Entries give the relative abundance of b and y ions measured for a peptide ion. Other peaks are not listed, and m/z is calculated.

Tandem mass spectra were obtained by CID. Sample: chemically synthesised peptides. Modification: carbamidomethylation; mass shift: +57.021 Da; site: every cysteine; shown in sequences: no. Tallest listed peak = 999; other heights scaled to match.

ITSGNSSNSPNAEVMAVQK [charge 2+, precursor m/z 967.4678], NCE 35
275.171 20 y2
302.171 6 b3
359.193 1 b4
374.240 101 y3
445.277 180 y4
473.235 34 b5
495.258 10 y9^2
560.267 34 b6
576.317 293 y5
587.300 2 y11^2
644.322 6 y12^2
647.299 21 b7
675.386 201 y6
687.838 8 y13^2
731.354 34 y14^2
761.342 76 b8
788.375 27 y15^2
804.428 183 y7
816.886 73 y16^2
848.374 163 b9
860.402 212 y17^2
875.466 101 y8
910.926 102 y18^2
945.427 37 b10
989.508 38 y9
1059.470 33 b11
1086.561 999 y10
1130.507 40 b12
1173.593 493 y11
1259.550 70 b13
1287.636 237 y12
1358.618 122 b14
1374.668 231 y13
1461.700 144 y14
1489.659 74 b15
1560.696 67 b16
1575.743 18 y15
1632.765 10 y16
1659.764 134 b17
1719.797 7 y17
1787.823 31 b18

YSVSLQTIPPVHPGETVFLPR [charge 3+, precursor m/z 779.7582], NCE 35
251.103 3 b2
266.666 1 y4^2
272.172 1 y2
316.200 1 y5^2
350.171 1 b3
385.256 1 y3
431.245 6 y7^2
437.203 3 b4
508.282 14 y9^2
532.324 21 y4
550.287 14 b5
576.812 15 y10^2
626.346 1 y11^2
631.393 3 y5
674.872 25 y12^2
678.346 19 b6
710.385 4 b13^2
723.399 999 y13^2
732.440 3 y6
803.417 1 b15^2
830.464 147 y15^2
892.477 56 b8
894.494 189 y16^2
903.475 1 b17^2
918.504 4 y8
951.036 37 y17^2
977.009 1 b18^2
989.530 4 b9
994.552 65 y18^2
1015.557 35 y9
1033.552 1 b19^2
1044.086 12 y19^2
1082.078 1 b20^2
1087.602 3 y20^2
1152.616 5 y10
1185.651 3 b11
1251.684 3 y11
1322.710 1 b12
1348.737 9 y12
1445.790 3 y13

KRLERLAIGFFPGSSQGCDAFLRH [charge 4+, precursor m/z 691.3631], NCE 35
213.135 3 y3^2
215.127 1 y5^3
228.482 2 b5^3
253.470 11 y6^3
266.177 4 b6^3
285.203 19 b2
286.669 22 y4^2
289.856 2 b7^3
312.178 85 y2
322.187 96 y5^2
325.820 2 y8^3
342.219 15 b5^2
379.701 22 y6^2
395.580 3 b10^3
397.517 1 y10^3
398.287 10 b3
398.761 4 b6^2
425.262 145 y3
426.528 41 y11^3
434.280 11 b7^2
444.603 17 b11^3
459.716 54 y7^2
476.954 26 b12^3
477.886 11 y13^3
488.227 155 y8^2
490.822 21 b8^2
495.961 39 b13^3
519.333 50 b9^2
524.972 50 b14^3
527.330 26 b4
552.256 24 y9^2
572.330 221 y4
592.867 103 b10^2
594.939 3 y16^3
595.772 80 y10^2
615.676 195 b17^3
632.633 17 y17^3
639.288 43 y11^2
643.367 198 y5
656.312 10 y18^3
666.401 599 b11^2
669.019 67 b18^3
694.007 2 y19^3
707.362 74 b19^3
714.927 26 b12^2
716.325 95 y13^2
731.041 100 b20^3
743.438 466 b13^2
746.041 25 y20^3
758.394 249 y6
780.064 120 b21^3
786.954 167 b14^2
789.055 46 y21^3
789.860 26 y14^2
796.515 29 b6
817.758 75 b22^3
826.750 28 y22^3
830.470 145 b15^2
863.394 8 y15^2
867.552 6 b7
869.792 999 b23^3
891.904 22 y16^2
894.499 342 b16^2
918.425 126 y7
923.010 233 b17^2
948.446 26 y17^2
975.447 379 y8
980.636 6 b8
983.965 7 y18^2
1003.025 7 b18^2
1037.658 5 b9
1040.507 7 y19^2
1060.539 252 b19^2
1096.057 88 b20^2
1103.505 28 y9
1169.592 49 b21^2
1183.079 1 y21^2
1184.726 4 b10
1190.537 14 y10
1239.621 1 y22^2
1277.569 5 y11
1317.672 4 y23^2
1331.795 3 b11
1334.591 5 y12
1431.643 2 y13

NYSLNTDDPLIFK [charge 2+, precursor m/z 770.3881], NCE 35
278.114 290 b2
294.181 299 y2
365.146 115 b3
366.718 1 y6^2
407.265 86 y3
424.232 4 y7^2
478.230 50 b4
520.349 14 y4
531.777 20 y9^2
588.319 15 y10^2
592.273 106 b5
617.402 542 y5
631.835 143 y11^2
693.320 102 b6
713.367 138 y12^2
732.429 225 y6
808.347 67 b7
847.456 383 y7
923.374 235 b8
948.504 497 y8
1020.427 7 b9
1062.547 999 y9
1133.511 61 b10
1175.631 416 y10
1246.595 414 b11
1262.663 975 y11
1393.663 82 b12
1425.726 1 y12

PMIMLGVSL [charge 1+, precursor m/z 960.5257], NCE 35
318.202 3 y3
342.185 109 b3
375.224 9 y4
473.225 113 b4
488.308 57 y5
586.309 267 b5
619.348 81 y6
643.331 346 b6
732.432 38 y7
742.399 999 b7
829.431 635 b8
863.473 3 y8

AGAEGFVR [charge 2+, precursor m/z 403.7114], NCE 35
129.066 69 b2
175.119 68 y1
200.103 156 b3
274.187 110 y2
304.164 23 y5^2
329.146 295 b4
339.682 415 y6^2
368.193 128 y7^2
386.167 136 b5
421.256 153 y3
478.277 999 y4
533.235 42 b6
607.320 399 y5
632.304 39 b7
678.357 151 y6
735.378 72 y7

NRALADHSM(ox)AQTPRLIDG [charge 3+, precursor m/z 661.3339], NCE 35
191.066 13 y2
228.140 22 b4^2
271.151 64 b2
287.171 25 y5^2
304.150 22 y3
321.172 1 b6^2
335.698 18 y6^2
342.188 27 b3
386.222 37 y7^2
389.701 406 b7^2
417.234 65 y4
433.217 403 b8^2
450.251 32 y8^2
455.272 157 b4
506.735 428 b9^2
526.310 190 b5
542.254 520 b10^2
559.287 137 y10^2
573.336 117 y5
602.803 362 y11^2
606.283 678 b11^2
641.337 999 b6
656.807 5 b12^2
670.388 564 y6
671.333 318 y12^2
705.333 42 b13^2
764.365 156 y14^2
771.436 548 y7
778.395 503 b7
783.384 143 b14^2
820.907 60 y15^2
839.926 136 b15^2
856.425 168 y16^2
865.427 123 b8
896.468 323 b16^2
899.495 406 y8
934.476 34 y17^2
970.532 606 y9
1012.463 41 b9
1083.500 31 b10
1117.567 193 y10
1204.599 107 y11
1211.559 2 b11

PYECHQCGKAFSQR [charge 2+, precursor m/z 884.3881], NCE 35
261.123 68 b2
303.178 52 y2
390.166 427 b3
390.210 427 y3
477.235 11 y8^2
488.176 2 b7^2
537.278 562 y4
541.264 14 y9^2
550.197 143 b4
580.734 2 b9^2
608.315 949 y5
609.793 376 y10^2
616.253 7 b10^2
687.255 460 b5
689.787 893 b11^2
689.809 893 y11^2
733.303 16 b12^2
736.410 291 y6
793.432 646 y7
797.332 93 b13^2
815.314 452 b6
835.862 530 y13^2
953.462 999 y8
975.345 250 b7
1032.366 92 b8
1081.521 893 y9
1160.461 471 b9
1218.580 507 y10
1231.498 75 b10
1378.567 494 b11
1378.610 494 y11
1465.599 51 b12
1507.653 69 y12
1593.657 138 b13
1670.716 1 y13

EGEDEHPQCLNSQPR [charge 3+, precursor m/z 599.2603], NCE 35
175.119 7 y1
187.071 4 b2
200.619 3 y3^2
244.135 32 y4^2
272.172 576 y2
301.156 124 y5^2
316.114 8 b3
349.125 66 b6^2
357.698 94 y6^2
400.230 225 y3
431.141 30 b4
437.714 231 y7^2
461.680 234 b8^2
487.262 999 y4
501.743 15 y8^2
550.269 234 y9^2
560.183 1 b5
598.238 2 b10^2
601.305 49 y5
618.799 527 y10^2
655.259 27 b11^2
683.320 257 y11^2
697.242 84 b6
714.389 260 y6
740.833 423 y12^2
794.295 1 b7
805.355 93 y13^2
811.331 21 b14^2
833.866 22 y14^2
874.420 151 y7
922.354 13 b8
1002.479 5 y8
1082.384 1 b9
1195.468 6 b10
1524.602 3 b13

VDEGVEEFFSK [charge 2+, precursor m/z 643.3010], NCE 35
215.103 84 b2
234.145 51 y2
329.166 1 y5^2
344.145 64 b3
381.213 119 y3
393.687 3 y6^2
401.167 115 b4
443.221 6 y7^2
500.235 217 b5
528.282 200 y4
536.253 203 y9^2
593.767 48 y10^2
629.278 65 b6
657.324 208 y5
758.320 79 b7
786.367 999 y6
885.435 133 y7
905.389 82 b8
942.457 371 y8
1052.457 87 b9
1071.499 293 y9
1139.489 24 b10
1186.526 89 y10

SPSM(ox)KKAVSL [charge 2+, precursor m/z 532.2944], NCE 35
185.092 89 b2
219.134 316 y2
259.171 1 y5^2
272.124 29 b3
274.131 2 b5^2
318.202 27 y3
323.218 5 y6^2
338.178 20 b6^2
373.697 18 b7^2
389.239 17 y4
396.736 91 y7^2
419.159 52 b4
423.231 763 b8^2
440.252 999 y8^2
466.747 635 b9^2
488.778 281 y9^2
517.334 298 y5
547.254 44 b5
645.429 113 y6
675.349 75 b6
746.387 75 b7
792.465 140 y7
845.455 390 b8
879.497 137 y8
932.487 13 b9
976.550 4 y9